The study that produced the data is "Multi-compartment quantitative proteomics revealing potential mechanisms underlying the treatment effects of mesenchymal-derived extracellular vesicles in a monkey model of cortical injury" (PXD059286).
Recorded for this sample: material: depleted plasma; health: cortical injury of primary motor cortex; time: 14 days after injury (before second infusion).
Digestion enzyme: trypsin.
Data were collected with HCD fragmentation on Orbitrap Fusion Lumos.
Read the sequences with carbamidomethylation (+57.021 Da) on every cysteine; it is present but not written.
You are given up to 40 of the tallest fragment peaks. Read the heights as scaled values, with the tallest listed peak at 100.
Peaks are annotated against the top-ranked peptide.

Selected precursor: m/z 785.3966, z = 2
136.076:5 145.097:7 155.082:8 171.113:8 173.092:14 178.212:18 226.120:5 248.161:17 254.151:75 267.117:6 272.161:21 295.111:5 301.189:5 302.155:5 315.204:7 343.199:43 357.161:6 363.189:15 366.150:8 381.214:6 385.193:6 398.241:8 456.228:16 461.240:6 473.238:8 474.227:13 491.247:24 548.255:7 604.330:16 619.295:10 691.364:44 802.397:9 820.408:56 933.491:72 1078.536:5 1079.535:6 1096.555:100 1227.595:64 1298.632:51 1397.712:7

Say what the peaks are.
y2 248.16, y3 363.19, y4 491.25, y5 604.33, y6 691.36, y7 820.41, y8 933.49, y9 1096.56, y10 1227.60, y11 1298.63, y12 1397.71, b2 173.09, b3 272.16, b4 343.20, y4-H2O 473.24, y7-H2O 802.40, y9-H2O 1078.54, b2-H2O 155.08, b3-H2O 254.15, b5-H2O 456.23, b6-H2O 619.30, a2 145.10, a4 315.20, int. VA 171.11, int. MY-CO 267.12, int. MY 295.11, int. VAM 302.16, int. AMY 366.15, imm(Y) 136.08, y9-H2O M+1 1079.54

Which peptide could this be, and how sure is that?
ATVAMYLESLQDTK (confident, 99%)

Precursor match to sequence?
The m/z should be 785.3951 in theory, so the error is +1.9 ppm.

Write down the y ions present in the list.
y2, y3, y4, y5, y6, y7, y8, y9, y10, y11 and y12.

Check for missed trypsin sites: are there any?
None.

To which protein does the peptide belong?
Apolipoprotein B-100 (APOB, F7CEU1), residues 2471 to 2484; it is shared, with other genes numbering 1.